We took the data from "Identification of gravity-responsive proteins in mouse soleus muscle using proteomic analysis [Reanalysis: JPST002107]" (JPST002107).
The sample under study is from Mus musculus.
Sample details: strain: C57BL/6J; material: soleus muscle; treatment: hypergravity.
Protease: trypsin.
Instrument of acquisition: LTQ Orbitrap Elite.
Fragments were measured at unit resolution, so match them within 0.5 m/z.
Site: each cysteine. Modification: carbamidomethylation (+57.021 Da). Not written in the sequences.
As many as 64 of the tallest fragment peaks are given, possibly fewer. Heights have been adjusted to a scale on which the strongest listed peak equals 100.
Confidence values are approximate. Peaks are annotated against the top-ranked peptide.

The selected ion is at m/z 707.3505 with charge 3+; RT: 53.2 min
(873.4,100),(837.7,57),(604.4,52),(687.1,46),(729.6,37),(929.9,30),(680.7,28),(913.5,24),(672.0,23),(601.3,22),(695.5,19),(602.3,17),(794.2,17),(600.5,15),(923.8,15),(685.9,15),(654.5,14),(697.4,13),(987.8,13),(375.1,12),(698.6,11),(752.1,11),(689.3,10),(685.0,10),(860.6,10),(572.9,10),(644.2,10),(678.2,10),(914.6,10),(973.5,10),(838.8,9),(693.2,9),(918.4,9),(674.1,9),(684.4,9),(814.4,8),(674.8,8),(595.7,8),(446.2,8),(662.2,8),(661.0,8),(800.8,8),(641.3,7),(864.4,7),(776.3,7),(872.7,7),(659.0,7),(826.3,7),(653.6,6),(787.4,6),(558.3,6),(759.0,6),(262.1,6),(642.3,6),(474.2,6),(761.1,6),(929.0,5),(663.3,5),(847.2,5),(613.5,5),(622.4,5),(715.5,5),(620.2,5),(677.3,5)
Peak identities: 474.2 y8^2 | 601.3 y5 | 604.4 y10^2 | 787.4 y7 | 814.4 b7 | 873.4 y15-18^2 | 913.5 b8 | 914.6 b8+i | 923.8 b16^2 | 929.9 y16-18^2 | 987.8 b17^2 or y17-18^2
Proposed peptides:
  KDLLTENVPYCDAPTQKQ (confidence 90%)
Mods: only the fixed ones
Theoretical neutral mass: 2119.0256 Da
Cleavages seen: 6 of 17
Protein match: Complex III assembly factor LYRM7 (Lyrm7, Q9DA03)
Precursor neutral mass: 2119.030 Da
Residues whose order the peaks leave open: K1-N7, P9-Y10, D12-A13, P14-Q16, K17-Q18